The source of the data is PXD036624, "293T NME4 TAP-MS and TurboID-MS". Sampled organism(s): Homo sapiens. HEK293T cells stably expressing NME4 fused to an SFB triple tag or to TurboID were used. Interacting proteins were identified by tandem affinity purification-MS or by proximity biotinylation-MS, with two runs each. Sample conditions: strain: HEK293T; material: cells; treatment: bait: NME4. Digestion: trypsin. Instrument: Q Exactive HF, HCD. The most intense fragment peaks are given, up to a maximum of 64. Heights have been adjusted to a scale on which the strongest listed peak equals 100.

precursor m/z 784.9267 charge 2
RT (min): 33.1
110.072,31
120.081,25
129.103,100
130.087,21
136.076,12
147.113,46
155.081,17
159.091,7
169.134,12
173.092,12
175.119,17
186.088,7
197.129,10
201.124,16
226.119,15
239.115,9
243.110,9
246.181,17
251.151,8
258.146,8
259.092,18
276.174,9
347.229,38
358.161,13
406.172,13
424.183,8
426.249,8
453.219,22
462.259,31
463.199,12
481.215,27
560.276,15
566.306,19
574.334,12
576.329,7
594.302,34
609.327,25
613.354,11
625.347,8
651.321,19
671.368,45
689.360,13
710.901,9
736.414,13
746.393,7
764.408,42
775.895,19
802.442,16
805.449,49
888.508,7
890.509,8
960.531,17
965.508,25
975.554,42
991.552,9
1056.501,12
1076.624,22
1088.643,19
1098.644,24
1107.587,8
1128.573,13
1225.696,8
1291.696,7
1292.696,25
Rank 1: GGQTHLGLPVFN(+0.98)TVK 99%
Intensity explained: 63% | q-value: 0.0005 | Taxon: Homo sapiens | Measured neutral mass: 1567.839 Da | Order not fixed by the main ion series: G1-Q3, P9-V10
What each peak is: y1 +K = 147.113, y2 +V = 246.181, y3 +T = 347.229, y4 +N(+0.98) = 462.259, y5 +F = 609.327, y7 +PV = 805.449, y9 +GL = 975.554, y10 +L = 1088.643, y11 +H = 1225.696, y11++ = 613.354, b3 +GGQ = 243.110, b5 +TH = 481.215, b6 +L = 594.302, b7 +G = 651.321, b8 +L = 764.408, b10 +PV = 960.531, b11 +F = 1107.587, y1-H2O = 129.103, y1-NH3 = 130.087, b8-H2O = 746.393, a5 = 453.219, a6 = 566.306, a8 = 736.414, int. PV-CO = 169.134, int. GQ = 186.088, int. PV = 197.129, int. TV = 201.124, int. TH = 239.115, int. HL = 251.151, int. PVFN(+0.98)T = 560.276, immonium H = 110.072, immonium F = 120.081